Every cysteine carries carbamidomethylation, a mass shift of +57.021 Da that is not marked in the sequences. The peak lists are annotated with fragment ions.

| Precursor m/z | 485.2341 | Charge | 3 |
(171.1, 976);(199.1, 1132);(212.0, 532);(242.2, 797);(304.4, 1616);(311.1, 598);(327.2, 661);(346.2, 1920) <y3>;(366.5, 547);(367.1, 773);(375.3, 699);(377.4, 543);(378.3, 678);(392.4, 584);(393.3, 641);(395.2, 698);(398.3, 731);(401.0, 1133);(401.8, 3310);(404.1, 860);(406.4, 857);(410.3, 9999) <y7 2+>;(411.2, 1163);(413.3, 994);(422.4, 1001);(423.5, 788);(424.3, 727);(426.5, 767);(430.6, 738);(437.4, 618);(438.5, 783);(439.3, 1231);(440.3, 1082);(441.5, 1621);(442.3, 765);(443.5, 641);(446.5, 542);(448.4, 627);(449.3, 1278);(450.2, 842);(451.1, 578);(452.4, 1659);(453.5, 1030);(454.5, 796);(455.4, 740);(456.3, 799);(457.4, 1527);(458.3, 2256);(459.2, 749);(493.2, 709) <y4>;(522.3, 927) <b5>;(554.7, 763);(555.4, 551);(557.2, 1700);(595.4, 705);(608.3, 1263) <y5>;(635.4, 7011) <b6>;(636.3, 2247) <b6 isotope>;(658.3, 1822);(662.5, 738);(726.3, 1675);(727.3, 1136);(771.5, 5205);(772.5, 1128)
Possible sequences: {"GDVHIIPNDM[+15.9949]GNR": "98%"}
Mods: oxidation on M10
Mass error: +1.7 ppm
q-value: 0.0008
Protein's organism: Trypanosoma cruzi
Measured neutral mass: 1452.680 Da
Order not shown by the fragments: G1-I5, P7-N8, G11-R13

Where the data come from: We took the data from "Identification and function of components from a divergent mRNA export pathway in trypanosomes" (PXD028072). Species of origin: Trypanosoma cruzi Dm28c. Recorded for this sample: strain: Dm28c; genotype: wild type. Cleaved with trypsin. Run on LTQ Orbitrap XL ETD. The fragment scans are low resolution (about ±0.5 m/z).